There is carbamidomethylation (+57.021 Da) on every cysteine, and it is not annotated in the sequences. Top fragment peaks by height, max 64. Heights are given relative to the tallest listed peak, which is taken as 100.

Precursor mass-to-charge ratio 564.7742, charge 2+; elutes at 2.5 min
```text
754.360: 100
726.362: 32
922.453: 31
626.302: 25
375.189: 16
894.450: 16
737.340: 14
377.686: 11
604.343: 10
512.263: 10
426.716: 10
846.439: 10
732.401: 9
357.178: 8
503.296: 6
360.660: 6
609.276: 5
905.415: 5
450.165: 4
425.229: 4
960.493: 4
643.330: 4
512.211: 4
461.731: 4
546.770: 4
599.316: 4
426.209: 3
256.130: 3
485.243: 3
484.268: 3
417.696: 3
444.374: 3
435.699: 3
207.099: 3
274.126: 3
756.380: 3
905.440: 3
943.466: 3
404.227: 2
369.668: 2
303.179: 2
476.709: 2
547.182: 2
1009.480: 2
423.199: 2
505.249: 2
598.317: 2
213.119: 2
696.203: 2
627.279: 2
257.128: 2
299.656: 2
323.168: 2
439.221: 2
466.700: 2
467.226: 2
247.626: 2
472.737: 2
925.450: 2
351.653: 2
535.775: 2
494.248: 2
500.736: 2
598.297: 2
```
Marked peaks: y2 at 207.099, y4 at 375.189, b4 at 425.229, b5 at 512.263, b6 at 626.302, b7 at 754.360, b7^2 at 377.686, b8^2 at 426.209, b9 at 922.453, b9^2 at 461.731, b10 at 1009.480, b10^2 at 505.249, y4-18 at 357.178, y5-18 at 485.243, b5-18 at 494.248, b5-18^2 at 247.626, b6-17 at 609.276, b7-17 at 737.340, b8-17^2 at 417.696, b9-17 at 905.415, a5 at 484.268, PAS internal at 256.130
Peptide call: RGPNSNQPAST
Confidence: 99%
Also possible: none
Modifications: none
Elemental formula: C44H73N17O18
Calculated monoisotopic mass: 1127.5319 Da
Mass error: +1.7 ppm
Backbone bonds with an ion: 7 of 10
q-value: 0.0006
Residues whose order the peaks leave open: R1-N4

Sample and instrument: Organism(s): Adineta vaga. Sample conditions: material: whole animal soluble protein extract. The proteins were cleaved with trypsin. The mass spectrometer was timsTOF Pro.